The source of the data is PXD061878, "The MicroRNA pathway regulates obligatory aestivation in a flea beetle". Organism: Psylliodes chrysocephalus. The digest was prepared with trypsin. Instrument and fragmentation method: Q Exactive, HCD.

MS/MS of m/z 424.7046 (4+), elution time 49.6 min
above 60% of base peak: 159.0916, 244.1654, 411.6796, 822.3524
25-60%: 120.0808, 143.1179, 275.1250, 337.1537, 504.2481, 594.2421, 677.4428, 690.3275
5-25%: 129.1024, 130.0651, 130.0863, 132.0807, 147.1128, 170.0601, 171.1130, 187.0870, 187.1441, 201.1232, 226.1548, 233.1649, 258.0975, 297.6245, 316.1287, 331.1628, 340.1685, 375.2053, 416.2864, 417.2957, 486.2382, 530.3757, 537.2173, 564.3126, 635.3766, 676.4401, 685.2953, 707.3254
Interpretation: HHFDGIDLAWEMPK
How sure: 99%
Lower-ranked matches: none in contention
Modified residues: none | Precursor mass error: +1.0 ppm | Bonds covered: 10 of 13 | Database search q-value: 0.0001 | Protein's organism: Psylliodes chrysocephalus | Residues the ladder does not order: F3-D4, L8-A9
Annotated peaks: 120.0808 -> imm(F), 129.1024 -> y1-18, 130.0863 -> y1-17, 143.1179 -> GI-28 internal, 147.1128 -> y1, 159.0916 -> imm(W), 171.1130 -> GI internal, 226.1548 -> y2-18, 244.1654 -> y2, 275.1250 -> b2, 297.6245 -> b5(2+), 316.1287 -> WE internal, 337.1537 -> y5-17(2+), 375.2053 -> y3, 411.6796 -> b7(2+), 486.2382 -> y4-18, 504.2481 -> y4, 537.2173 -> b4, 594.2421 -> b5, 690.3275 -> y5, 707.3254 -> b6, 822.3524 -> b7